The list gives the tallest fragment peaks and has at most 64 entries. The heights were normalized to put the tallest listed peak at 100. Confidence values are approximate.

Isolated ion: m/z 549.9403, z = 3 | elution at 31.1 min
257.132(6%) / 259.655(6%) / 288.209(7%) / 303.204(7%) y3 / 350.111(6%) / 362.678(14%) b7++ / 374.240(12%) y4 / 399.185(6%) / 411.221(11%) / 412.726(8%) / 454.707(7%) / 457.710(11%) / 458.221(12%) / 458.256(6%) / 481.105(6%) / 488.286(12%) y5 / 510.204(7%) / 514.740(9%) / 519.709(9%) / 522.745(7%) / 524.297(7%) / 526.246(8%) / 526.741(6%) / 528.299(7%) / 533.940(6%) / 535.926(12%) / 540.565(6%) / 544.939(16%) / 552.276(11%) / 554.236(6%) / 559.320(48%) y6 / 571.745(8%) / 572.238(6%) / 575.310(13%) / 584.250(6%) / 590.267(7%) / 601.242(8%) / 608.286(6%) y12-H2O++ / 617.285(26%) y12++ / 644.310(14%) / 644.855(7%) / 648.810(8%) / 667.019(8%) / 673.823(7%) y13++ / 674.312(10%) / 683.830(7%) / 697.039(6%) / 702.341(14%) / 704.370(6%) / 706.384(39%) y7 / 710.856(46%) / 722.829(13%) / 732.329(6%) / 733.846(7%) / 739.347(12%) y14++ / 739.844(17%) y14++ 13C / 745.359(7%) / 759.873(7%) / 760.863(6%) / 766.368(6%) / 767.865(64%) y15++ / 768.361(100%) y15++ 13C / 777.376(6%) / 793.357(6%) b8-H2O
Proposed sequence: IGMLHGN(+0.98)SMFANAGVK
Probability correct: 85%
Could also be: none found
Mods: deamidation on N7; Molecular formula: C71H114N20O21S2; Bond coverage: 10 of 15

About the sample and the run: The origin of the sample is Flavobacterium sp. F52. Recorded for this sample: strain: DSM2064 (UW101); material: whole cells; medium: minimal A medium with xyloglucan. Proteolysis was carried out with trypsin. Run on Orbitrap Fusion.